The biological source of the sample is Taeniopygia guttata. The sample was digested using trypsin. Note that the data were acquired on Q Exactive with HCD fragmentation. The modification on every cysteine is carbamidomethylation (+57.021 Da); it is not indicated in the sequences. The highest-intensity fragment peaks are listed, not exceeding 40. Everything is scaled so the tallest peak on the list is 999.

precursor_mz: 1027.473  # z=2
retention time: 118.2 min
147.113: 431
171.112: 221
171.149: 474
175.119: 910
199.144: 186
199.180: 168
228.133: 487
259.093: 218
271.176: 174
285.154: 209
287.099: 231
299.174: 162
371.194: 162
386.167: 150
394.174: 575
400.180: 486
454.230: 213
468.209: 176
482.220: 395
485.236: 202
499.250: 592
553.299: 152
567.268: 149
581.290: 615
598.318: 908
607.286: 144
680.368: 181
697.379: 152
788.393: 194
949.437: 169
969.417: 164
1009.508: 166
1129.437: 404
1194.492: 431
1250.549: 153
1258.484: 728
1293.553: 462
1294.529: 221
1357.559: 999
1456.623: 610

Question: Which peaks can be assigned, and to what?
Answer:
y1: 147.113
y3: 394.174
y5: 607.286
y8: 969.417
y9: 1129.437
y10: 1258.484
y11: 1357.559
y12: 1456.623
b2: 199.144
b4: 371.194
b5: 485.236
b6: 598.318
b7: 697.379
y10-CH4SO: 1194.492
y11-CH4SO: 1293.553
b5-NH3: 468.209
b6-NH3: 581.290
b7-NH3: 680.368
a2: 171.149
int NL: 228.133
int GNL: 285.154
int DGN: 287.099
int VDGN: 386.167
int DGNL: 400.180

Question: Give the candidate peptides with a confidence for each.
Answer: VVDGNLVVECTM[+15.9949]NNVSCK
Match confidence: almost certain

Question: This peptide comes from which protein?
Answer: Fatty acid binding protein 4 (LOC100223994, H0ZN48), residues 109 to 126.

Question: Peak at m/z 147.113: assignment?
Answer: m/z 147.113 is identified as y1, representing the last residue (K), charge 1+.

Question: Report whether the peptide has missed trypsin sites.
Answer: None.